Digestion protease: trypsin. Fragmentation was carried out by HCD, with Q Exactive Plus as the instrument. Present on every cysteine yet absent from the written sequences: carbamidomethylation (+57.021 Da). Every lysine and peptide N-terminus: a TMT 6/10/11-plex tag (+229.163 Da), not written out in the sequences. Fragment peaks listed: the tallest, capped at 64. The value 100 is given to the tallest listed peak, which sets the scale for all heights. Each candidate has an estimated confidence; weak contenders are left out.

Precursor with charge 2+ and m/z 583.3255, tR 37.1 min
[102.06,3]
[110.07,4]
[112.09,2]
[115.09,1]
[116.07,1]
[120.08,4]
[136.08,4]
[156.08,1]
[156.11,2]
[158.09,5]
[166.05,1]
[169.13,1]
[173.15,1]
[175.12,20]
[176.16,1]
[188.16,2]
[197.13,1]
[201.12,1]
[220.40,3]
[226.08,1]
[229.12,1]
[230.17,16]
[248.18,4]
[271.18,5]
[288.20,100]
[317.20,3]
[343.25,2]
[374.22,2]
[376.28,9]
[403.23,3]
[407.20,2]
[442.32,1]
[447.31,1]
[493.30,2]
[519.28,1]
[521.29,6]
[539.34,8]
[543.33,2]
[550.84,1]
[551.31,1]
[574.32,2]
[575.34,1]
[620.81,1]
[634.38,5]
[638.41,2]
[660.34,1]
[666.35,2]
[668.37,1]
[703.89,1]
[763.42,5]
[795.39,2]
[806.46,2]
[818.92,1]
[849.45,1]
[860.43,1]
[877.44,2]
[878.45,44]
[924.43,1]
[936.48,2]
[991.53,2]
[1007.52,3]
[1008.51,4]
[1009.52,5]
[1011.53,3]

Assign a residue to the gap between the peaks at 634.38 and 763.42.
A residue mass of 129.04, that of glutamate (E), matches the observed gap of 129.04.

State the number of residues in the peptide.
It has 8 residues.

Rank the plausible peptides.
{"SGFLEDLR": "99%"}

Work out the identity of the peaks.
175.12 = y1 | 288.20 = y2 | 403.23 = y3 | 849.45 = y7 | 317.20 = b1 | 374.22 = b2 | 521.29 = b3 | 634.38 = b4 | 763.42 = b5 | 878.45 = b6 | 991.53 = b7 | 158.09 = y1-NH3 | 271.18 = y2-NH3 | 860.43 = b6-H2O | 493.30 = a3 | 574.32 = prec-H2O++ | 201.12 = int(DL-CO) | 229.12 = int(DL) | 102.06 = imm. E | 112.09 = imm. R-NH3 | 120.08 = imm. F | 230.17 = whole tag